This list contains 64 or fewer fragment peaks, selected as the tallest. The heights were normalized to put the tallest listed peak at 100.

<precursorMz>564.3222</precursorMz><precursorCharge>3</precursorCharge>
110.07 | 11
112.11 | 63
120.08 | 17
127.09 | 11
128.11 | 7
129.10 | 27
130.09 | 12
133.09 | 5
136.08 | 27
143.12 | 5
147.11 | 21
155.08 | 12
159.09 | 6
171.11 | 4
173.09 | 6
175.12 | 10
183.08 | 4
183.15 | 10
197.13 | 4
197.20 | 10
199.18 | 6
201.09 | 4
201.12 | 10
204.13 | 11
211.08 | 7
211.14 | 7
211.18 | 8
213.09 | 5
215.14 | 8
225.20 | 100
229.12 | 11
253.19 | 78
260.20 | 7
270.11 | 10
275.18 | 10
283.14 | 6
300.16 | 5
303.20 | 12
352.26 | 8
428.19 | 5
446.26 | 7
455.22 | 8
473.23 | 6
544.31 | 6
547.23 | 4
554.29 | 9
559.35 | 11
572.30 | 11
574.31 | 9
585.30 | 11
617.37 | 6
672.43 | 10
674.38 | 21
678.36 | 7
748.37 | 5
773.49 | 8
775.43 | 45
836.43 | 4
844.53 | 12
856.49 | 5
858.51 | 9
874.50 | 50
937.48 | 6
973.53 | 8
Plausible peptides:
1) (+26.02)-YLGPQYVAGITNLKK, toss-up, 40%
Precursor neutral mass: 1689.945 Da
Matched peaks: y1-H2O at 129.10, Imm-Y at 136.08, y1 at 147.11, y1-NH3 at 130.09, y8 at 844.53, b5 at 585.30, a2 at 275.18, y7 at 773.49, b6 at 748.37

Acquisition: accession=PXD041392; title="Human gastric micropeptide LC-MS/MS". The origin of the sample is Homo sapiens. Experimental condition: extract: 3-10 kDa ultrafiltration fraction. Digest: trypsin. The mass spectrometer used was Orbitrap Fusion Lumos, with HCD as the fragmentation method.